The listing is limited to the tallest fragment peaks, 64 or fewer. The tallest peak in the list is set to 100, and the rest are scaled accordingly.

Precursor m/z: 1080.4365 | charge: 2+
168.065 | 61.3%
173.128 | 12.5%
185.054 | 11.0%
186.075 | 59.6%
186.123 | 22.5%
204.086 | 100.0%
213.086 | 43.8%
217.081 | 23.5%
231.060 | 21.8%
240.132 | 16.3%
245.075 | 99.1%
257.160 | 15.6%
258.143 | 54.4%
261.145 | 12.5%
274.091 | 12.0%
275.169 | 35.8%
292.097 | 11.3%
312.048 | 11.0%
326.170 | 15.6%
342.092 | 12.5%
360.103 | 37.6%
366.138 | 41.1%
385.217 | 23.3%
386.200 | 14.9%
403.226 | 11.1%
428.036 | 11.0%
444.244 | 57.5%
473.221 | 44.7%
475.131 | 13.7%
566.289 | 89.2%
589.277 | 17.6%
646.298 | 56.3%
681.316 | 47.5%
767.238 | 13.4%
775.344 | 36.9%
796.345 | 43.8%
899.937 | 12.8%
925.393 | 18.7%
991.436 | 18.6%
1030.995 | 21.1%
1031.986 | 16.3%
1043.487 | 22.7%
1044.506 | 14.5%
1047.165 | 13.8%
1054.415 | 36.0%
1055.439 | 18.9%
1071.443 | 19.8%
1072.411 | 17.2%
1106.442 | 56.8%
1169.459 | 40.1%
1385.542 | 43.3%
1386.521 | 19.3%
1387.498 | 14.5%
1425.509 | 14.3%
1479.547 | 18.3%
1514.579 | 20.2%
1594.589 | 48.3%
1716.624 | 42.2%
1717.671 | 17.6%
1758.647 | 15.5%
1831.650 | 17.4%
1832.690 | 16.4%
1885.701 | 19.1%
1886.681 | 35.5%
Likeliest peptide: KSLDSDESEDEEDDYQQK - 0.99
PTMs: none
Elemental formula: C86H130N22O43
Theoretical neutral mass: 2158.8662 Da
Explained intensity: 57%
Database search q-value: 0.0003
Protein match: PDGFA associated protein 1 (PDAP1, F7BKG0)
Location: 66-83
Protein's organism: Macaca mulatta
Observed mass: 2158.858 Da
Order not fixed by the main ion series: K1-L3, S5-D6, S8-E9, Q17-K18
Fragment assignments: y2 (275.169); y3 (403.226); y4 (566.289); y5 (681.316); y6 (796.345); y7 (925.393); y8 (1054.415); y9 (1169.459); y11 (1385.542); y12 (1514.579); y14 (1716.624); y15 (1831.650); b4 (444.244); b6 (646.298); b7 (775.344); b9 (991.436); b10 (1106.442); b13 (1479.547); b14 (1594.589); b16 (1885.701); y2-18 (257.160); y2-17 (258.143); y3-18 (385.217); y3-17 (386.200); precursor-18^2+ (1071.443); ES internal (217.081); DD internal (231.060); DE internal (245.075); EDD-18 internal (342.092); EDD internal (360.103)

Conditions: The study's record names Macaca mulatta and Rattus norvegicus. Experimental condition: material: dorsolateral prefrontal cortex; time: 19.5 years of age; age group: aged, low tau phosphorylation; extract: heat-stable fraction, TiO2 phosphopeptide enrichment. Protein digestion was performed with trypsin. Tandem mass spectra were obtained on Q Exactive.